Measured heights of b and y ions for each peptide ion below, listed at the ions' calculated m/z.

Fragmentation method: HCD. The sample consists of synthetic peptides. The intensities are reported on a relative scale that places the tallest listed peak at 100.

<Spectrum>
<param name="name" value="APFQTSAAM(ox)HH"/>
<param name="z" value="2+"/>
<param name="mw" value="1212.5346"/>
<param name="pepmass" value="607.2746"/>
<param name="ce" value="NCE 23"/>
<masses>156.0768 169.0972 293.1357 316.1656 440.1711 444.2242 449.6954 511.2082 523.2296 529.7398 545.2719 571.7560 582.2453 632.3038 669.2773 703.3409 770.3250 774.3781 898.3836 921.4135 1045.4520 1058.4724</masses>
<heights>48 22 9 17 9 34 8 16 67 12 17 100 15 6 45 6 64 4 25 8 35 37</heights>
<annotation>"y1+" "b2+" "y2+" "b3+" "y3+" "b4+" "y8++" "y4+" "y9++" "b10++" "b5+" "y10++" "y5+" "b6+" "y6+" "b7+" "y7+" "b8+" "y8+" "b9+" "y9+" "b10+"</annotation>
</Spectrum>

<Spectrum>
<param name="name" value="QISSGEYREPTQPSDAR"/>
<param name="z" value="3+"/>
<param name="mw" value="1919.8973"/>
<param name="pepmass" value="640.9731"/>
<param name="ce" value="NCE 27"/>
<masses>175.1190 181.0951 242.1499 246.1561 273.1375 329.1819 361.1830 436.2170 448.2150 473.2354 545.2678 578.7889 602.2780 660.3206 673.3264 724.8419 753.3526 774.3741 796.8686 838.3815 840.3846 871.4268 896.9266 921.4424 1000.4694 1050.4851</masses>
<heights>2 1 11 32 8 2 1 3 2 1 31 4 1 21 4 7 25 2 20 1 100 2 6 1 1 1</heights>
<annotation>"y1+" "y3++" "b2+" "y2+" "y5++" "b3+" "y3+" "y8++" "y4+" "b5+" "y5+" "y10++" "b6+" "y11++" "y6+" "y12++" "y13++" "y7+" "y14++" "b15++" "y15++" "y8+" "y16++" "b8+" "y9+" "b9+"</annotation>
</Spectrum>

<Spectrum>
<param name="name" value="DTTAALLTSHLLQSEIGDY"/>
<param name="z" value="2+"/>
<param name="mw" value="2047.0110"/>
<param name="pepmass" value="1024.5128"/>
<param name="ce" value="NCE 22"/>
<masses>182.0812 217.0819 297.1081 318.1296 354.1296 389.1667 460.2038 467.2137 562.8010 573.2878 596.2562 619.3430 683.2883 683.3723 686.3719 726.8883 787.4196 791.4096 811.3469 830.4330 847.9516 874.4517 876.4623 924.4309 933.9758 1011.5106 1124.5946 1174.5739 1237.6787 1261.6060 1362.6536 1365.7373 1452.7693 1475.7377 1581.8119</masses>
<heights>14 13 15 3 19 5 14 100 3 22 33 32 56 59 19 43 9 69 49 2 60 2 22 10 13 7 22 3 95 6 7 73 10 3 13</heights>
<annotation>"y1+" "b2+" "y2+" "b3+" "y3+" "b4+" "b5+" "y4+" "b11++" "b6+" "y5+" "b12++" "y6+" "b13++" "b7+" "b14++" "b8+" "b15++" "y7+" "y15++" "b16++" "b9+" "b17++" "y8+" "b18++" "b10+" "b11+" "y10+" "b12+" "y11+" "y12+" "b13+" "b14+" "y13+" "b15+"</annotation>
</Spectrum>